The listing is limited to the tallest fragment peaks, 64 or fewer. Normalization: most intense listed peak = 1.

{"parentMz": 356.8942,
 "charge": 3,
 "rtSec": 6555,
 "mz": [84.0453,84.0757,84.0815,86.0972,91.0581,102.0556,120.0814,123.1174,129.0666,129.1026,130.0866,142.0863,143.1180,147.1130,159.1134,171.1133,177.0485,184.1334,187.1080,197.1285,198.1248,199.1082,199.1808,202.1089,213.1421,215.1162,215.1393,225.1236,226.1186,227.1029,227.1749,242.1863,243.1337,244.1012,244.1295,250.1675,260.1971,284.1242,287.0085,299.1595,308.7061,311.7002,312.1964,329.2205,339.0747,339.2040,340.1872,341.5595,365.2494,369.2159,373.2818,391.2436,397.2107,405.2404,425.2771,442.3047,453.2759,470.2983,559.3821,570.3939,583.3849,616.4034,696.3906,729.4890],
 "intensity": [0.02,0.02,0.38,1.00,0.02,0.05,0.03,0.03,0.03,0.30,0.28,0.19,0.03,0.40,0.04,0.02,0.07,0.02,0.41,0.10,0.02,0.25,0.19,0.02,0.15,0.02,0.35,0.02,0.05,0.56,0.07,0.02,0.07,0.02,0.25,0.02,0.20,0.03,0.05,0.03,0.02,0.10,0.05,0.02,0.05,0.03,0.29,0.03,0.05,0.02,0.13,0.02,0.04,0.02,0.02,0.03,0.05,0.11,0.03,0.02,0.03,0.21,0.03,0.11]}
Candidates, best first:
  PEIIGK(+58.01)LLK: likely, 75%
Peaks accounted for:
* 147.1130 = y1
* 260.1971 = y2
* 373.2818 = y3
* 559.3821 = y4
* 616.4034 = y5
* 308.7061 = y5++
* 729.4890 = y6
* 365.2494 = y6++
* 227.1029 = b2
* 340.1872 = b3
* 453.2759 = b4
* 696.3906 = b6
* 405.2404 = b7++
* 129.1026 = y1-H2O
* 130.0866 = y1-NH3
* 242.1863 = y2-H2O
* 199.1082 = a2
* 425.2771 = a4
* 143.1180 = IG-CO internal
* 171.1133 = IG internal
* 199.1808 = II-CO internal
* 215.1393 = EI-CO internal
* 225.1236 = EI-H2O internal
* 227.1749 = II internal
* 243.1337 = EI internal
* 244.1295 = GK(+58.01) internal
* 470.2983 = IIGK(+58.01) internal
* 84.0453 = immonium E-H2O
* 84.0815 = immonium K-NH3
* 86.0972 = immonium L/I
* 102.0556 = immonium E

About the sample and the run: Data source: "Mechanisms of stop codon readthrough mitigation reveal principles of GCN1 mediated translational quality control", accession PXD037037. Organisms in this study: Caenorhabditis elegans and Homo sapiens. Protein digestion was performed with trypsin. Setup: Q Exactive HF, HCD.